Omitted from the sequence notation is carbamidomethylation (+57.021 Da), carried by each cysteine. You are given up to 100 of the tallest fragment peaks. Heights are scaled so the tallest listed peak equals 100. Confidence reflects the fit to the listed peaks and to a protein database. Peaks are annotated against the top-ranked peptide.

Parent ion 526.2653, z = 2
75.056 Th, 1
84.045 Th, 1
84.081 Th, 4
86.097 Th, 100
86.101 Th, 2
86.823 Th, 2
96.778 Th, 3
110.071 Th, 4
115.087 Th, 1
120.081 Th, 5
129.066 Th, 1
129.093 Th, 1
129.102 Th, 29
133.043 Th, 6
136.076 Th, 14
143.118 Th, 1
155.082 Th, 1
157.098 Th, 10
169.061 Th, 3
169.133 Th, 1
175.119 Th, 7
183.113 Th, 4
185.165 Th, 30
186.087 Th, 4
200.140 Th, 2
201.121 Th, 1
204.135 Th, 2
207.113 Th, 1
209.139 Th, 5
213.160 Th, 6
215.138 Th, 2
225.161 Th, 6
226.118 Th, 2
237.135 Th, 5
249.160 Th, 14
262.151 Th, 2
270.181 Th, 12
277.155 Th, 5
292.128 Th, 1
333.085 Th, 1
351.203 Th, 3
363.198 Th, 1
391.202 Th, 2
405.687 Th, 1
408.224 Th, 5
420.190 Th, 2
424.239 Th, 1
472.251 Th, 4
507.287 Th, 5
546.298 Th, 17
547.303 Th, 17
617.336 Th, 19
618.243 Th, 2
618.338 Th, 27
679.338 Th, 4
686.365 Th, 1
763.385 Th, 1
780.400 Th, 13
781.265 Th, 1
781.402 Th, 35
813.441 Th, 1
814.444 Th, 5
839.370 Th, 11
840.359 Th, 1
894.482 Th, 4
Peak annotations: 86.097 (imm. L/I), 185.165 (a2), 129.102 (y1-H2O), 839.370 (y8), 213.160 (b2), 133.043 (imm. C(cam)), 120.081 (imm. F), 408.224 (y4), 507.287 (y5), 679.338 (y7), 84.081 (imm. K-NH3), 351.203 (y3), 420.190 (y8++), 204.135 (y2), 391.202 (y4-NH3), 333.085 (int. CGD)
ID: LVCGDVGFGK (99%)
Chemical formula: C46H74N12O14S | Precursor mass error: -0.7 ppm | Matched intensity: 44% | Backbone bonds with an ion: 6 of 9 | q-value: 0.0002
Another precursor seems to contribute: GVIYAGNLSR/2 at m/z 525.29, with 157.098 (b2), 175.119 (y1), 262.151 (y2), 270.181 (b3), 546.298 (y5), 617.336 (y6), 780.400 (y7)

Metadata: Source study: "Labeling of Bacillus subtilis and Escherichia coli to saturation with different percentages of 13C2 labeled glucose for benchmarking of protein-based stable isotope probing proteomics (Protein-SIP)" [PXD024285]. The study covers Escherichia coli and Bacillus subtilis subsp. subtilis 6051-HGW. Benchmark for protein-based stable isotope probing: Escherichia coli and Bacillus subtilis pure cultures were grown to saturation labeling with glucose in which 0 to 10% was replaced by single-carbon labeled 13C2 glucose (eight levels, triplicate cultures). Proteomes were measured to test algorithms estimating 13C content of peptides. Recorded for this sample: strain: K12; material: cells; medium: M9 minimal medium with glucose; treatment: glucose-2-13C labeling; dose: 0% 13C2 glucose (natural abundance). Cleaved with trypsin. The peptide ions were fragmented by HCD; the mass spectrometer was Q Exactive Plus.